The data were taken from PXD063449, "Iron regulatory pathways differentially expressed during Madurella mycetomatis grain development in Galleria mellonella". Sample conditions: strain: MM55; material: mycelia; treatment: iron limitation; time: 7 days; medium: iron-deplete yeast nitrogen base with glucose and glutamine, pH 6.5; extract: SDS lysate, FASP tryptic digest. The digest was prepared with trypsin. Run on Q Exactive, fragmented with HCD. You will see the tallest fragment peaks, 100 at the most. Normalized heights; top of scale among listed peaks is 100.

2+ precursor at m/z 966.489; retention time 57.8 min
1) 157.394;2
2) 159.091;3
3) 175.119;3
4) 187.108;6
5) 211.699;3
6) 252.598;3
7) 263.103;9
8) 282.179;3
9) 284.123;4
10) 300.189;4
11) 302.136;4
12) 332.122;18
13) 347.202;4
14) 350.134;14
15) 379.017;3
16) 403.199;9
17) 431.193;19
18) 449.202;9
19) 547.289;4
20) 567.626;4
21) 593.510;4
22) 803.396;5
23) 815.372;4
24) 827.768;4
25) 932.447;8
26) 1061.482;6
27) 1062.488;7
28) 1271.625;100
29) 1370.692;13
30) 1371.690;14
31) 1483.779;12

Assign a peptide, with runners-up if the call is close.
FDSVIVPLEEQQAEATR (prob. 99%)

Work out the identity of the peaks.
175.119 [y(1)]; 187.108 [internal SV]; 263.103 [b(2)]; 282.179 [internal SVI-H2O]; 284.123 [internal DSV-H2O]; 300.189 [internal SVI]; 302.136 [internal DSV]; 332.122 [b(3)-H2O]; 347.202 [y(3)]; 350.134 [b(3)]; 431.193 [b(4)-H2O]; 449.202 [b(4)]; 547.289 [y(5)]; 803.396 [y(7)]; 932.447 [y(8)]; 1061.482 [y(9)]; 1062.488 [y(9) iso1]; 1271.625 [y(11)]; 1370.692 [y(12)]; 1371.690 [y(12) iso1]; 1483.779 [y(13)]

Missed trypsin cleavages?
Missed cleavages: none.

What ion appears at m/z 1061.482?
Ion y(9) is the peak at m/z 1061.482: the last 9 residues (EEQQAEATR), charge 1+.

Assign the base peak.
For m/z 1271.625, the assignment is y(11): the last 11 residues (PLEEQQAEATR), charge 1+.

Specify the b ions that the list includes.
b2, b3 and b4.